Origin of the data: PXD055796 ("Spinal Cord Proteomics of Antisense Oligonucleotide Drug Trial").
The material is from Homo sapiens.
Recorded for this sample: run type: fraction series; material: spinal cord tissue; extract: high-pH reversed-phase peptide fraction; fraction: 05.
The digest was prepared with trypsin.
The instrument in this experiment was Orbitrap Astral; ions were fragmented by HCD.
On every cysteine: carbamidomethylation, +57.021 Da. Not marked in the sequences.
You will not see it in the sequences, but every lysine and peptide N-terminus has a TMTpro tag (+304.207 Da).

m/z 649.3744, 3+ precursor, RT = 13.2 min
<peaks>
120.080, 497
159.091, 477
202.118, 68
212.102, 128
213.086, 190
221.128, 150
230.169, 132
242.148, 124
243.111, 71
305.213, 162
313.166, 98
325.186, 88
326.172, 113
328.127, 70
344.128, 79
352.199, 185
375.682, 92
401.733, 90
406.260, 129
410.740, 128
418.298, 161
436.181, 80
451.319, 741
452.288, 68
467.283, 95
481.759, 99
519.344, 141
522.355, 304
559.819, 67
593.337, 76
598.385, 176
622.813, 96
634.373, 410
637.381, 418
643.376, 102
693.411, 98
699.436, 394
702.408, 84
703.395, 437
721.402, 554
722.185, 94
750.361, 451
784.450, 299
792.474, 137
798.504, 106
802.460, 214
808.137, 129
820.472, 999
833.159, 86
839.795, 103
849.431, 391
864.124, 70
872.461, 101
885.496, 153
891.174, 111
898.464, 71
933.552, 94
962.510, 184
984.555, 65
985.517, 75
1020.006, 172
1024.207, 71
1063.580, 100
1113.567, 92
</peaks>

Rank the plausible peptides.
1) TLDSVLQTFDAK	99%

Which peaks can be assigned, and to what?
820.47 -> b5, 451.32 -> y1, 721.40 -> b4, 120.08 -> immonium F, 703.40 -> b4-H2O, 637.38 -> y3, 634.37 -> b3, 522.36 -> y2, 784.45 -> y4, 802.46 -> b5-H2O, 305.21 -> tag ion, 885.50 -> y5, 519.34 -> b2, 792.47 -> a5, 406.26 -> b1, 242.15 -> LQ internal, 693.41 -> a4, 933.55 -> b6